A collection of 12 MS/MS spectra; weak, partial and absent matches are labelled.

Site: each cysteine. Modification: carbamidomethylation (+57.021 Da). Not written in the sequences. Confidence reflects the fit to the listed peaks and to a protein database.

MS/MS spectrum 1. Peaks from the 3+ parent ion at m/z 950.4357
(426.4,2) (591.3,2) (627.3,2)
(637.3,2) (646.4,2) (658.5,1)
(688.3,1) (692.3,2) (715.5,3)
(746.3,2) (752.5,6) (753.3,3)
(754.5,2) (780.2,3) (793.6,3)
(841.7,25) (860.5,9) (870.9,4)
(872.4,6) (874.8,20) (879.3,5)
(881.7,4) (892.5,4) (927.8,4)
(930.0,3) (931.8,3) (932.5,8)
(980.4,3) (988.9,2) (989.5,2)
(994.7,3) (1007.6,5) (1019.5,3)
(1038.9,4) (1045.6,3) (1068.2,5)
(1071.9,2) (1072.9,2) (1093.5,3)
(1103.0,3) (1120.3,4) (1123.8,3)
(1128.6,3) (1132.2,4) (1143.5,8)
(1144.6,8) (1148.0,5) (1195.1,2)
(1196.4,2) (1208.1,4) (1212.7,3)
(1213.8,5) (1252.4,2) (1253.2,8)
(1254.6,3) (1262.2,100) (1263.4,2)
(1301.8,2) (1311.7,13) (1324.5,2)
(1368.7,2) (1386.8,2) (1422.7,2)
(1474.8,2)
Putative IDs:
  INVPYQFEDGPGDHDYAYWDQAIK[Label:13C(6)15N(2)] (0.90)
Modifications: a heavy SILAC label on K24; Molecular formula: C125[13C]6H177N29[15N]2O41; Species: Staphylococcus aureus
Peak identities: {"y21^2": 1262.2, "y21^3": 841.7, "y22^3": 874.8, "y22^2": 1311.7, "y21-H2O^2": 1253.2, "y15^2": 872.4, "y18^2": 1068.2, "y20^2": 1213.8, "y19^2": 1132.2, "b6": 715.5, "y16^2": 930.0, "y17^2": 994.7, "y23^2": 1368.7}

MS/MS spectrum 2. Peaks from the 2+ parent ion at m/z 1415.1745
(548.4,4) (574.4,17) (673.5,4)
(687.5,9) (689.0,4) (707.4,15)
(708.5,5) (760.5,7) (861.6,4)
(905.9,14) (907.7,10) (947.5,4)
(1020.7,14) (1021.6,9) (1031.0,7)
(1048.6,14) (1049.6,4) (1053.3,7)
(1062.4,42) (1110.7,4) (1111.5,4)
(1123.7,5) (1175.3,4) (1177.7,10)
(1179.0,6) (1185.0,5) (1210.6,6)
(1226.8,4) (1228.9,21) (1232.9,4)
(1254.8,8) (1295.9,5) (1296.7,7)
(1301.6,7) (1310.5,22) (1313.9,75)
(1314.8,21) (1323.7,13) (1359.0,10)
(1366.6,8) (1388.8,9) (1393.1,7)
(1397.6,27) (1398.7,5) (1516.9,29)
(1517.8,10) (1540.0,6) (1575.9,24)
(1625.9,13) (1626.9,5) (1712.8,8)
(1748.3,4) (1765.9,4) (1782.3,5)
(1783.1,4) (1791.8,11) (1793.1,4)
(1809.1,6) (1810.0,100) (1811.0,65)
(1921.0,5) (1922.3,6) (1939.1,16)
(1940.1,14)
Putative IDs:
  LPYAFDALEPHFDK[Label:13C(6)15N(2)]ETMEIHHDR[Label:13C(6)15N(4)] (0.99)
Modifications: a heavy SILAC label on K14 and a heavy SILAC label on R23; Molecular formula: C115[13C]12H183N27[15N]6O38S; Species: Staphylococcus aureus
Peak identities: {"y14": 1810.0, "y10": 1313.9, "y14 M+1": 1811.0, "y17^2": 1062.4, "b13": 1516.9, "y12": 1575.9, "y21^2": 1310.5, "y20^2": 1228.9, "y10 M+1": 1314.8, "y4 or b5-H2O": 574.4, "y15": 1939.1, "b6": 707.4, "b9": 1020.7, "y15 M+1": 1940.1, "y8": 1048.6, "y22^2": 1359.0, "b13 M+1": 1517.8, "y9": 1177.7, "b9 M+1": 1021.6, "y5": 687.5, "y13": 1712.8, "b11": 1254.8, "y17-H2O^2": 1053.3, "b7-H2O": 760.5, "y10-NH3": 1296.7, "y10-H2O": 1295.9, "y15-H2O": 1921.0, "b6 M+1": 708.5, "y14-NH3": 1793.1, "y8 M+1": 1049.6, "y18-H2O^2": 1110.7, "a11": 1226.8, "y7": 947.5}

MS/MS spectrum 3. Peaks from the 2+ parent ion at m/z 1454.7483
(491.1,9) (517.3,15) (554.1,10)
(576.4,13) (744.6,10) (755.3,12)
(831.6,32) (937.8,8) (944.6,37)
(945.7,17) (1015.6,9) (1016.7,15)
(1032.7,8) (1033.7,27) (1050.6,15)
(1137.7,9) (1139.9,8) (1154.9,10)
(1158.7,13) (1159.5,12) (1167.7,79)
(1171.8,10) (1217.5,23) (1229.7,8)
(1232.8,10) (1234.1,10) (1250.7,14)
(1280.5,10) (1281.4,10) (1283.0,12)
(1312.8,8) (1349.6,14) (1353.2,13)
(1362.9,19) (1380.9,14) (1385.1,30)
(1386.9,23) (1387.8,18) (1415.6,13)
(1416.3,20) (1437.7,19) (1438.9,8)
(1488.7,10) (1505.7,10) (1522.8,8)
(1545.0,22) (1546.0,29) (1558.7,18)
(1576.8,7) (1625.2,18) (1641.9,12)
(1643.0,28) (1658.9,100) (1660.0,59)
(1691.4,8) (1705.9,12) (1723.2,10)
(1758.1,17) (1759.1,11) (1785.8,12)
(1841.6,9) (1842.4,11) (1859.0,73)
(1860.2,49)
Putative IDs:
  ANYQVPYTITVNGTSQNILSNLTFNK[Label:13C(6)15N(2)] (0.99)
Modifications: a heavy SILAC label on K26; Molecular formula: C123[13C]6H202N32[15N]2O42; Species: Staphylococcus aureus
Peak identities: {"y15": 1658.9, "y17": 1859.0, "y15 M+1": 1660.0, "y17 M+1": 1860.2, "y8": 944.6, "y7": 831.6, "b9-NH3": 1033.7, "y12": 1386.9, "y14": 1545.0, "y12 M+1": 1387.8, "y8 M+1": 945.7, "y16": 1758.1, "y4": 517.3, "b9": 1050.6, "b11": 1250.7, "b5": 576.4, "y15-NH3": 1641.9, "y16 M+1": 1759.1, "y6": 744.6, "y10": 1171.8, "b14-NH3": 1505.7, "b11-H2O": 1232.8, "b9-H2O": 1032.7, "b14": 1522.8}

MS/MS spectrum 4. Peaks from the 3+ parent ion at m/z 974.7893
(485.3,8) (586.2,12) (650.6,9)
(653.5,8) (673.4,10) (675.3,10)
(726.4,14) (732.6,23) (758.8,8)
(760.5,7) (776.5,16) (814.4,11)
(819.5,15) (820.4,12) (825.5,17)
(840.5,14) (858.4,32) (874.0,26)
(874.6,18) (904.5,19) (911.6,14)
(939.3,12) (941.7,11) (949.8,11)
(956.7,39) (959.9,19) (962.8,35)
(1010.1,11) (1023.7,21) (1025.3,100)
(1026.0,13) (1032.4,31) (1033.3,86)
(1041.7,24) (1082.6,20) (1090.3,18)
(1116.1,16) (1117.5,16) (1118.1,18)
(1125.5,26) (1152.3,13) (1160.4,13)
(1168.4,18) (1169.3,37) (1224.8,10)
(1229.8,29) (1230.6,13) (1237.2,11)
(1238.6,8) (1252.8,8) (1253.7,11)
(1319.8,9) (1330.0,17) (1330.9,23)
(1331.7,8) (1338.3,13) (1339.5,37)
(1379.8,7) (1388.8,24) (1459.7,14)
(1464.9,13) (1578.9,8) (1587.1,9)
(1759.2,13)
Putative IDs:
  GVEYHSANPP[Oxidation]LYDSSTFHQTSLGGDVK (0.35)
  GVEYHSANP[Oxidation]PLYDSSTFHQTSLGGDVK (0.35)
  other (0.30)
Localization is not certain.
Peak identities under the best match: {"y19^2": 1033.3, "y22^2": 1169.3, "b25^2": 1339.5, "b8": 858.4, "y21^2": 1125.5, "b26^2": 1388.8, "y10": 1041.7, "y14^2": 732.6, "y9": 904.5, "b21^2": 1168.4, "y20^2": 1090.3, "y8": 776.5, "b7-H2O": 726.4, "b8-H2O": 840.5, "b13": 1459.7, "b5": 586.2, "b18^2": 1010.1, "b17^2": 941.7, "y7": 675.3, "b6": 673.4, "b22^2": 1224.8, "y15": 1578.9, "b26-H2O^2": 1379.8}

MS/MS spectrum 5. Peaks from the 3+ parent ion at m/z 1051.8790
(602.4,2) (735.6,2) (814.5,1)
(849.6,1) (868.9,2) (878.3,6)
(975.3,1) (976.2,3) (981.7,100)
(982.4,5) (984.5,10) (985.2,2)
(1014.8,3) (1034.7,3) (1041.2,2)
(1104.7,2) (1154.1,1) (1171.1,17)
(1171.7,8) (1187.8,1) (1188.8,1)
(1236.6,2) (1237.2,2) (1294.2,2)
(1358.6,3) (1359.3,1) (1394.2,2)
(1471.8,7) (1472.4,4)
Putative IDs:
  IVPEEDMPYLPDGR[Label:13C(6)15N(4)]PIDIMLNPLGVPSR[Label:13C(6)15N(4)] (0.85)
  other (0.15)
Modifications: a heavy SILAC label on R14 and a heavy SILAC label on R28; Molecular formula: C128[13C]12H225N27[15N]8O42S2; Species: Staphylococcus aureus
Peak identities: {"y21^2": 1171.1, "y18^2": 984.5, "y16^2": 878.3, "y24^2": 1358.6, "y22^2": 1236.6}

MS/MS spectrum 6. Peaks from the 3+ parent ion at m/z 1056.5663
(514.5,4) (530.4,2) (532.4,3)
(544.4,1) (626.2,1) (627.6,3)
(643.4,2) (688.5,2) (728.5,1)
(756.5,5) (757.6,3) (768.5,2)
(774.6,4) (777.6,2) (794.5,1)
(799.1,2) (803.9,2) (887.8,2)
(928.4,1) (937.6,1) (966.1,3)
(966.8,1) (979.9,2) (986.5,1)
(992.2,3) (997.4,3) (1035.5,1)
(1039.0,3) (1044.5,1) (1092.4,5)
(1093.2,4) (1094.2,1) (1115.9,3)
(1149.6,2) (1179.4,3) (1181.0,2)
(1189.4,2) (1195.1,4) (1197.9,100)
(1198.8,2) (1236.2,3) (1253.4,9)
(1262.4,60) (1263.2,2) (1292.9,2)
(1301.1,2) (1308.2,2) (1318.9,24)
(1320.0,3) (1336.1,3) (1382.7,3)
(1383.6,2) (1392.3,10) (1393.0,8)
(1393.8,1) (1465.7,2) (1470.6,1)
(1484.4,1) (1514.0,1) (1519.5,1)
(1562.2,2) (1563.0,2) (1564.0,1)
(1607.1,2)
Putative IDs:
  TVALFIEPISNPQMIAIDVK[Label:13C(6)15N(2)]PYYQLCK[Label:13C(6)15N(2)] (0.90)
Modifications: a heavy SILAC label on K20 and a heavy SILAC label on K27; Molecular formula: C134[13C]12H231N29[15N]4O40S2; Species: Staphylococcus aureus
Peak identities: {"y20^2": 1197.9, "y21^2": 1262.4, "y22^2": 1318.9, "y23^2": 1392.3, "y21-H2O^2": 1253.4, "b7-H2O": 756.5, "b7": 774.6, "b5-H2O": 514.5, "y16^2": 992.2, "b6-H2O": 627.6, "b7-H2O M+1": 757.6, "b5": 532.4, "y8": 1115.9}

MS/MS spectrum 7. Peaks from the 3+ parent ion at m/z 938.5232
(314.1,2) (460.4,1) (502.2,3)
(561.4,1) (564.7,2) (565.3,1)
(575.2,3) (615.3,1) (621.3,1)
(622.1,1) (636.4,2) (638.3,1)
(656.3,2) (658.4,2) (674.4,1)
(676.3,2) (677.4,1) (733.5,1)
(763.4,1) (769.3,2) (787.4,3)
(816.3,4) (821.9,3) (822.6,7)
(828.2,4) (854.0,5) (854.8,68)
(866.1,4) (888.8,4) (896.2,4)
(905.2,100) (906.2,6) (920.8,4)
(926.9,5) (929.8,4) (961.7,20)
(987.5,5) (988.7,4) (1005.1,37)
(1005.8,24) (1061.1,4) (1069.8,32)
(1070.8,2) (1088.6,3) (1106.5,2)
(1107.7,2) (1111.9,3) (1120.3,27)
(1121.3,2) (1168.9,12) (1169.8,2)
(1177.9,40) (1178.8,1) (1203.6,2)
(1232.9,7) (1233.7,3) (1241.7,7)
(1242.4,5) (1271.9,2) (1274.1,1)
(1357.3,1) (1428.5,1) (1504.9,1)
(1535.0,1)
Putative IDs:
  MSIQDTESITPQQLINIR[Label:13C(6)15N(4)]PVIASIK[Label:13C(6)15N(2)] (0.99)
Modifications: a heavy SILAC label on R18 and a heavy SILAC label on K25; Molecular formula: C110[13C]12H211N27[15N]6O39S; Species: Staphylococcus aureus
Peak identities: {"y16^2": 905.2, "y15^2": 854.8, "y21^2": 1177.9, "y18^2": 1005.1, "y19^2": 1069.8, "y20^2": 1120.3, "y17^2": 961.7, "y21-H2O^2": 1168.9, "b9-H2O": 987.5, "y23^3": 866.1, "y22^3": 828.2, "b5": 575.2, "b10": 1106.5, "b11": 1203.6}

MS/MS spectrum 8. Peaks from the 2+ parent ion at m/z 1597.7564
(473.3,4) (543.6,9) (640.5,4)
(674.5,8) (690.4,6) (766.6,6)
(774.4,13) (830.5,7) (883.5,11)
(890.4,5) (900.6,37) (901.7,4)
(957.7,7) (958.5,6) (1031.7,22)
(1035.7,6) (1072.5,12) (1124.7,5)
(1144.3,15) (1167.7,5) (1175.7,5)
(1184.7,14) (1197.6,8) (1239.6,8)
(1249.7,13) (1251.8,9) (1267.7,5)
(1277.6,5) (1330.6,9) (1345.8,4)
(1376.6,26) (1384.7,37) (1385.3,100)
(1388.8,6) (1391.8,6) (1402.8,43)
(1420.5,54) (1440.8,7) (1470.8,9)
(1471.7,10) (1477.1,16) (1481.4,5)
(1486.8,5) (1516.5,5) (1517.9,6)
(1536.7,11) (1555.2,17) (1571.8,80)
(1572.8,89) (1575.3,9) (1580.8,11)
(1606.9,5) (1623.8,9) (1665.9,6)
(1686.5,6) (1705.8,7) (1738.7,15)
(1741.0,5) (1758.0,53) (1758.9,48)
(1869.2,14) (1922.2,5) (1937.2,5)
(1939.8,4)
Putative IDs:
  NQLAPGTEGGFTTYWPTNEVMPIFDAAMK[Label:13C(6)15N(2)] (0.90)
Modifications: a heavy SILAC label on K29; Molecular formula: C138[13C]6H212N32[15N]2O44S2; Species: Staphylococcus aureus
Peak identities: {"y14 M+1": 1572.8, "y14": 1571.8, "y26^2": 1420.5, "y15": 1758.0, "y15 M+1": 1758.9, "y25^2": 1384.7, "y8": 900.6, "y9": 1031.7, "y27^2": 1477.1, "b11": 1072.5, "y8-NH3": 883.5, "y5": 543.6, "b15": 1623.8, "y6": 690.4, "y15-NH3": 1741.0, "b15-NH3": 1606.9, "y8 M+1": 901.7}

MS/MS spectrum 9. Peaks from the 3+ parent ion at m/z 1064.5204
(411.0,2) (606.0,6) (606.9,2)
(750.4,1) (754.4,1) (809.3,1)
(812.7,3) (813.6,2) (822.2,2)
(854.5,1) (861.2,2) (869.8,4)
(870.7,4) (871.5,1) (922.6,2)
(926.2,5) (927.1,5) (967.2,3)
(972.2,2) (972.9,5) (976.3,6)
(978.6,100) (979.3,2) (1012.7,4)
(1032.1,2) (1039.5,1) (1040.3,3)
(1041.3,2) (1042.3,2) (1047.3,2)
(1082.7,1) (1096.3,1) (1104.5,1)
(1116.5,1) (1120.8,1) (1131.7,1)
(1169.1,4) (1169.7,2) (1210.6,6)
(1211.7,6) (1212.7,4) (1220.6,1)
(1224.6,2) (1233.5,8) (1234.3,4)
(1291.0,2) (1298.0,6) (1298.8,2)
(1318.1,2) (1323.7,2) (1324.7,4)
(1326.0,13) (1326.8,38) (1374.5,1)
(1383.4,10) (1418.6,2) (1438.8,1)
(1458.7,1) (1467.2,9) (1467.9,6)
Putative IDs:
  EMPALGEEEQQVINGEQVPELMTHLFSK[Label:13C(6)15N(2)] (0.90)
Modifications: a heavy SILAC label on K28; Molecular formula: C132[13C]6H219N33[15N]2O47S2; Species: Staphylococcus aureus
Peak identities: {"y23^2": 1326.0, "y10^2": 606.0, "y10": 1210.6, "y16^2": 926.2, "b12-NH3": 1324.7, "y14^2": 812.7, "b12-H2O": 1323.7}

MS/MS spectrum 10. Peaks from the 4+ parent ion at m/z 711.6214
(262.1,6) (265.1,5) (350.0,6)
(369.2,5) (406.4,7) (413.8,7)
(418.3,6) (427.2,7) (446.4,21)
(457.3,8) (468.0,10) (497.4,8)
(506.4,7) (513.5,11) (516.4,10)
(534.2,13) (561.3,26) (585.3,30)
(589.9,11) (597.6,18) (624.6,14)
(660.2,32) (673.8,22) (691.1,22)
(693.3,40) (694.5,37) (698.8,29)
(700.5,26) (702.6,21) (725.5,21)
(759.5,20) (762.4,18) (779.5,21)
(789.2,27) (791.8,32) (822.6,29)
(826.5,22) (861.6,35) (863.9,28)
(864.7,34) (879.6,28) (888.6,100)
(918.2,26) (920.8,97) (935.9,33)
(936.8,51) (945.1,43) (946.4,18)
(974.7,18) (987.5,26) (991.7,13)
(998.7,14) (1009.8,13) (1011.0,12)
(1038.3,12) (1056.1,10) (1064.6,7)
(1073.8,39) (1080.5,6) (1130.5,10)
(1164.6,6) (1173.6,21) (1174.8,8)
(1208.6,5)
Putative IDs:
  FNIEFTTVDTTK[Label:13C(6)15N(2)]LEQIEGAIQSNTK[Label:13C(6)15N(2)] (0.90)
Modifications: a heavy SILAC label on K12 and a heavy SILAC label on K25; Molecular formula: C112[13C]12H199N27[15N]4O44; Species: Staphylococcus aureus
Peak identities: {"b15^2": 888.6, "b16^2": 945.1, "b19^2": 1073.8, "y23^3": 861.6, "y5": 585.3, "b15-H2O^2": 879.6, "y8": 826.5, "y17^2": 946.4, "b17^2": 1009.8, "b20^2": 1130.5, "y4": 457.3, "b19-H2O^2": 1064.6, "b7^2": 427.2, "y8^2": 413.8, "b2": 262.1, "y6^2": 350.0}

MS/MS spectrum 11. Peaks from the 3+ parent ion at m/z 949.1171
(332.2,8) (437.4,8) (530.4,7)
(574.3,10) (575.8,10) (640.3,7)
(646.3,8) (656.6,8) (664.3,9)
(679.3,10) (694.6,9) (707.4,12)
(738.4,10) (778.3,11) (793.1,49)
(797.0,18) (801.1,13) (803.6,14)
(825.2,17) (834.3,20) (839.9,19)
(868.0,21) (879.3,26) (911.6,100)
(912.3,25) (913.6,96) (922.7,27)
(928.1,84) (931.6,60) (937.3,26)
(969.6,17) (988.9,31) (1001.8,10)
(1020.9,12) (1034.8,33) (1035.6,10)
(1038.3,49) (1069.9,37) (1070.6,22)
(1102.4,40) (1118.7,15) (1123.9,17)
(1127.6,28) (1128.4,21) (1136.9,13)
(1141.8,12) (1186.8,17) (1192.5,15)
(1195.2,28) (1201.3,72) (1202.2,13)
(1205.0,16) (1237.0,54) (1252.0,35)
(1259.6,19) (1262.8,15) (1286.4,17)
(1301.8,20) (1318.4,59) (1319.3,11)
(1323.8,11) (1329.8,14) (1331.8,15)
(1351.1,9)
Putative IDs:
  LPYAFDALEPHFDK[Label:13C(6)15N(2)]ETM[Oxidation]EIHHDR[Label:13C(6)15N(4)] (0.80)
  other (0.20)
Peak identities: {"y22^3": 911.6, "y14^2": 913.6, "y19^2": 1201.3, "y21^2": 1318.4, "y20^2": 1237.0, "y17^2": 1069.9, "y16^2": 1034.8, "y18^2 or b19-H2O^2": 1127.6, "y21^3": 879.3, "b20^2": 1205.0, "y10": 1329.8, "b19^2": 1136.9, "b6": 707.4, "b7": 778.3, "y4": 574.3, "y3": 437.4, "y15-H2O^3": 646.3}

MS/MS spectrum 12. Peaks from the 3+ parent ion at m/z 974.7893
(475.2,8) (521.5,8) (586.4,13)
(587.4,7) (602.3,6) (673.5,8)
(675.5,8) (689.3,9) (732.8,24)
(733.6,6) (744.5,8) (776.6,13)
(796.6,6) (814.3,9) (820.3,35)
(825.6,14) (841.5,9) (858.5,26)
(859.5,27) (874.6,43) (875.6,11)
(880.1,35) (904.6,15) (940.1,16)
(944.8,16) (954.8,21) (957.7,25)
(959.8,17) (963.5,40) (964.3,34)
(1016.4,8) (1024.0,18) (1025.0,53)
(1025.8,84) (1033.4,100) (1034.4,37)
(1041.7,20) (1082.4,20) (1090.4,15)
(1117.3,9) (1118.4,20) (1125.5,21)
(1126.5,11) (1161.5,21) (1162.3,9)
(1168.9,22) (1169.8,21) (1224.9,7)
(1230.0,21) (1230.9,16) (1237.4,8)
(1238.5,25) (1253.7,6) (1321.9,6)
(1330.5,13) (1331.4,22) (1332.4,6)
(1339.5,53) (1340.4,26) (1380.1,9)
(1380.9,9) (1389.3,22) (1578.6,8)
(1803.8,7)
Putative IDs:
  GVEYHSANP[Oxidation]PLYDSSTFHQTSLGGDVK (0.40)
  GVEYHSANPP[Oxidation]LYDSSTFHQTSLGGDVK (0.30)
  other (0.30)
Localization is not certain.
Peak identities under the best match: {"y19^2": 1033.4, "b25^2": 1339.5, "y24^3": 880.1, "b8": 858.5, "y14^2": 732.8, "y22^2": 1168.9, "y21^2": 1125.5, "y10": 1041.7, "y19-H2O^2": 1024.0, "y20^2": 1090.4, "y9": 904.6, "y23^3": 825.6, "b5": 586.4, "b25-NH3^2 or b25-H2O^2": 1330.5, "y8": 776.6, "y19^3 or y13^2": 689.3, "y5": 475.2, "y15": 1578.6, "y7": 675.5, "y23^2": 1237.4, "b6": 673.5, "b7": 744.5, "b22^2": 1224.9, "b5 M+1": 587.4}

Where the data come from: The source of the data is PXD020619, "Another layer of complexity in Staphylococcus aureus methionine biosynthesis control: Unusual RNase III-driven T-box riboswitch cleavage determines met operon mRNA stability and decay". Organism(s): Staphylococcus aureus subsp. aureus str. Newman. Protease used: trypsin. Fragment tolerance: 0.5 m/z.